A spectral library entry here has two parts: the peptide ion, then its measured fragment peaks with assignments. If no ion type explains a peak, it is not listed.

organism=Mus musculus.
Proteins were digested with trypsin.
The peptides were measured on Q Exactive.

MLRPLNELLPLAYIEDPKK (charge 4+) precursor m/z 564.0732
m_z:183.148; ab:53.9; ann:int. PL-CO
m_z:201.122; ab:28.0; ann:b3^2+
m_z:211.143; ab:45.5; ann:int. PL
m_z:215.138; ab:19.3; ann:int. EL-CO
m_z:226.153; ab:43.5; ann:int. PK
m_z:243.133; ab:14.1; ann:int. EL
m_z:244.091; ab:15.6; ann:int. NE
m_z:275.208; ab:15.1; ann:y2
m_z:282.181; ab:46.7; ann:int. PLA
m_z:372.258; ab:100.0; ann:y3
m_z:427.731; ab:21.2; ann:b7^2+
m_z:445.243; ab:30.5; ann:int. PLAY
m_z:484.277; ab:14.9; ann:b8^2+
m_z:540.811; ab:16.4; ann:b9^2+
m_z:587.319; ab:19.2; ann:y10^2+
m_z:616.329; ab:22.8; ann:y5
m_z:725.414; ab:23.6; ann:b6
m_z:729.412; ab:26.6; ann:y6
m_z:826.461; ab:37.9; ann:a7
m_z:854.449; ab:70.6; ann:b7
m_z:892.474; ab:32.1; ann:y7
m_z:963.516; ab:49.0; ann:y8
m_z:967.536; ab:35.8; ann:b8
m_z:1076.587; ab:14.3; ann:y9
m_z:1080.616; ab:22.1; ann:b9
m_z:1081.627; ab:29.8; ann:b9 isotope
m_z:1173.642; ab:22.7; ann:y10
P(correct): 0.99

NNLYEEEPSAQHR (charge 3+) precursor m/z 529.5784
m_z:110.071; ab:6.2; ann:immonium H
m_z:136.075; ab:55.4; ann:immonium Y
m_z:175.118; ab:25.0; ann:y1
m_z:212.067; ab:16.7; ann:b2-NH3
m_z:229.093; ab:34.7; ann:b2
m_z:231.097; ab:11.8; ann:int. EE-CO
m_z:241.082; ab:12.8; ann:int. EE-H2O
m_z:249.159; ab:9.5; ann:int. LY-CO
m_z:259.091; ab:10.0; ann:int. EE
m_z:265.117; ab:13.9; ann:int. YE-CO
m_z:277.155; ab:6.0; ann:int. LY
m_z:293.112; ab:17.3; ann:int. YE
m_z:312.177; ab:11.6; ann:y2
m_z:325.152; ab:5.0; ann:b3-NH3
m_z:342.177; ab:14.4; ann:b3
m_z:348.183; ab:27.2; ann:y6^2+
m_z:403.700; ab:7.2; ann:y7-H2O^2+
m_z:440.235; ab:7.7; ann:y3
m_z:511.274; ab:16.8; ann:y4
m_z:551.195; ab:5.8; ann:int. YEEE
m_z:598.309; ab:20.1; ann:y5
m_z:695.357; ab:100.0; ann:y6
m_z:806.394; ab:6.2; ann:y7-H2O
m_z:824.400; ab:11.8; ann:y7
m_z:953.445; ab:21.7; ann:y8
P(correct): 0.99